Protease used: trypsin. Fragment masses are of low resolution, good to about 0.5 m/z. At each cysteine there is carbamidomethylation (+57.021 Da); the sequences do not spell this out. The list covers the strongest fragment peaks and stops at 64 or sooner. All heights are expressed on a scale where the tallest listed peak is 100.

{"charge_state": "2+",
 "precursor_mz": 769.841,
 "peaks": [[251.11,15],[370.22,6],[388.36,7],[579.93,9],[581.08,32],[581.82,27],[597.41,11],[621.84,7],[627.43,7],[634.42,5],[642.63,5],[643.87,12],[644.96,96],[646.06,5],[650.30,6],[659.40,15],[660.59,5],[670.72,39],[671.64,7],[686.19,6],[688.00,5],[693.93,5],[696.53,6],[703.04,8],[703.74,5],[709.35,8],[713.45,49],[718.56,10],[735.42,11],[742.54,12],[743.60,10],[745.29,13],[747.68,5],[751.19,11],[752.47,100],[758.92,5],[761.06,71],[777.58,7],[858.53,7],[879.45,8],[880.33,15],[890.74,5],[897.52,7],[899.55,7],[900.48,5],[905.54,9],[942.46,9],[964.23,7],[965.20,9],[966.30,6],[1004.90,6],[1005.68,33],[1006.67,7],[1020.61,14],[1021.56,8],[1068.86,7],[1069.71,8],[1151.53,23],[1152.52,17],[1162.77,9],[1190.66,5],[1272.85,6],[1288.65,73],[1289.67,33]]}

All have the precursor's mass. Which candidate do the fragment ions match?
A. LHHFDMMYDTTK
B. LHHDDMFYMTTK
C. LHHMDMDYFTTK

C fits best.

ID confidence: 99%
Assigned peaks: 251.11 [b(2)], 370.22 [b(3)-H2O], 388.36 [b(3)], 634.42 [b(5)], 644.96 [y(10)²⁺], 659.40 [y(5)], 660.59 [y(5) isotope], 713.45 [y(11)²⁺], 761.06 [precursor-H2O²⁺], 880.33 [b(7)], 905.54 [y(7)], 1020.61 [y(8)], 1021.56 [y(8) isotope], 1151.53 [y(9)], 1152.52 [y(9) isotope], 1190.66 [b(9)], 1288.65 [y(10)], 1289.67 [y(10) isotope]